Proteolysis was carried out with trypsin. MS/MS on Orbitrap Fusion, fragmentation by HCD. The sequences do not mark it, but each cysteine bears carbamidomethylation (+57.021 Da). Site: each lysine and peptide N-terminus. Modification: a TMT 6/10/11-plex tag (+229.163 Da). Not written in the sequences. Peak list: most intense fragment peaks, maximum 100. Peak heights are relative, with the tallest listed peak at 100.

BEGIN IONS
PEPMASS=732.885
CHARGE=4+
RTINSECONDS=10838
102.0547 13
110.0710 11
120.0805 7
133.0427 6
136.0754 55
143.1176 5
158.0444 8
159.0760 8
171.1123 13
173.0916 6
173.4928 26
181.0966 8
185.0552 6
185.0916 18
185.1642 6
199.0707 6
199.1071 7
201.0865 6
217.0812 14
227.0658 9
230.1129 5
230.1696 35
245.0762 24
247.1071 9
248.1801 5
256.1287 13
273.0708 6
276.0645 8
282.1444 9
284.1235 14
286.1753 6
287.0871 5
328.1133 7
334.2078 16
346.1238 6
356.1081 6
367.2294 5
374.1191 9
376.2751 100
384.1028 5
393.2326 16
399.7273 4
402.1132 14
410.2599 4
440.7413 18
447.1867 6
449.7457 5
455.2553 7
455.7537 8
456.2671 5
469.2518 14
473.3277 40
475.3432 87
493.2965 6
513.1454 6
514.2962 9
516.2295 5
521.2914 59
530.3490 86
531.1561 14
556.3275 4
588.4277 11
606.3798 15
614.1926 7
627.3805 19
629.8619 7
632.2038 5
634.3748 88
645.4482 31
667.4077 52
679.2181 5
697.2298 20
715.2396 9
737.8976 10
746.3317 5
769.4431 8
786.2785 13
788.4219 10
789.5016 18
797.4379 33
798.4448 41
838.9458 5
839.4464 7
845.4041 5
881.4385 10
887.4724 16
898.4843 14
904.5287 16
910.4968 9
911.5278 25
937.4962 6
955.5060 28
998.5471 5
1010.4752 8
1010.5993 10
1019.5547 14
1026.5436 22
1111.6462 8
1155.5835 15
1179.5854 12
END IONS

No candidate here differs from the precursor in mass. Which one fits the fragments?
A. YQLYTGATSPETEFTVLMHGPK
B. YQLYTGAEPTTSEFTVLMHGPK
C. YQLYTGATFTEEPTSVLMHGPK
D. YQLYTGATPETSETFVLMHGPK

Answer B: YQLYTGAEPTTSEFTVLMHGPK. How many b and y ions match? 20 for A, 25 for B, 17 for C and 20 for D.

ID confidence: 99%
Matched peaks:
ion	m/z
y1 +K	376.2751
y2 +P	473.3277
y3 +G	530.3490
y4 +H	667.4077
y4(2+)	334.2078
y5 +M	798.4448
y5(2+)	399.7273
y6 +L	911.5278
y6(2+)	456.2671
y7 +V	1010.5993
y8 +T	1111.6462
y8(2+)	556.3275
y9(2+) +F	629.8619
y11(2+) +SE	737.8976
y12(2+) +T	788.4219
y13(2+) +T	838.9458
y14(2+) +P	887.4724
b1 +Y	393.2326
b2 +Q	521.2914
b3 +L	634.3748
b4 +Y	797.4379
b5 +T	898.4843
b6 +G	955.5060
b7 +A	1026.5436
b8 +E	1155.5835
b6-H2O	937.4962
a2	493.2965
a3	606.3798
a4	769.4431
a7	998.5471
int. TG	159.0760
int. PT-CO	171.1123
int. AE-CO	173.0916
int. PT-H2O	181.0966
int. SE-H2O	199.0707
int. PT	199.1071
int. AE	201.0865
int. SE	217.0812
int. TGA	230.1129
int. PTTSE	516.2295
imm E	102.0547
imm H	110.0710
imm F	120.0805
imm Y	136.0754
intact tag	230.1696
y13(2+) iso1	839.4464